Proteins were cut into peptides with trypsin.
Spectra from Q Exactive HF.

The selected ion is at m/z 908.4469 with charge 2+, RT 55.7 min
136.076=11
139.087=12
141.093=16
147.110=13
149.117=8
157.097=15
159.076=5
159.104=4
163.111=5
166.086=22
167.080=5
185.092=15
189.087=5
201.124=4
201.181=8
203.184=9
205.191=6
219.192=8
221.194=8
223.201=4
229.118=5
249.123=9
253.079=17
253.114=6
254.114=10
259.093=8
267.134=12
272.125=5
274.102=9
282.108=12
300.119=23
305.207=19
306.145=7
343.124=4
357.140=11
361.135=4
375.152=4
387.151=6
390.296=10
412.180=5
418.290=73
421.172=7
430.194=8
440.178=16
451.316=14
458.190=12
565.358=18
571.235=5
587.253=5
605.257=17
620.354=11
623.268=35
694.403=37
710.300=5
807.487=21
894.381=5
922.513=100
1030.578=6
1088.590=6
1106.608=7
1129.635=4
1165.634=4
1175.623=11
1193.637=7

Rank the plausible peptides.
[+304.2054]-IFELDPSSPSDGTF [near certain, 99%]

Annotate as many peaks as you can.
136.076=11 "?"
139.087=12 "?"
141.093=16 "?"
147.110=13 "?"
149.117=8 "?"
157.097=15 "internal PS-CO"
159.076=5 "internal GT"
159.104=4 "?"
163.111=5 "?"
166.086=22 "y1"
167.080=5 "internal PS-H2O"
185.092=15 "internal PS"
189.087=5 "?"
201.124=4 "internal LD-CO"
201.181=8 "?"
203.184=9 "?"
205.191=6 "?"
219.192=8 "?"
221.194=8 "?"
223.201=4 "?"
229.118=5 "internal LD"
249.123=9 "y2-H2O"
253.079=17 "?"
253.114=6 "?"
254.114=10 "internal PSS-H2O"
259.093=8 "?"
267.134=12 "y2"
272.125=5 "internal PSS"
274.102=9 "internal DGT"
282.108=12 "internal DPS-H2O"
300.119=23 "internal DPS"
305.207=19 "?"
306.145=7 "y3-H2O"
343.124=4 "?"
357.140=11 "internal PSDG"
361.135=4 "internal SDGT"
375.152=4 "?"
387.151=6 "internal DPSS"
390.296=10 "a1"
412.180=5 "?"
418.290=73 "b1"
421.172=7 "y4-H2O"
430.194=8 "?"
440.178=16 "?"
451.316=14 "?"
458.190=12 "internal PSDGT"
565.358=18 "b2"
571.235=5 "internal PSSPSD"
587.253=5 "?"
605.257=17 "y6-H2O"
620.354=11 "?"
623.268=35 "y6"
694.403=37 "b3"
710.300=5 "y7"
807.487=21 "b4"
894.381=5 "y9"
922.513=100 "b5"
1030.578=6 "?"
1088.590=6 "b7-H2O"
1106.608=7 "b7"
1129.635=4 "?"
1165.634=4 "a8"
1175.623=11 "b8-H2O"
1193.637=7 "b8"

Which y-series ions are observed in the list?
y1, y2, y6, y7 and y9.

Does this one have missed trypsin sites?
No site was missed.

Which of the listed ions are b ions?
b1, b2, b3, b4, b5, b7 and b8.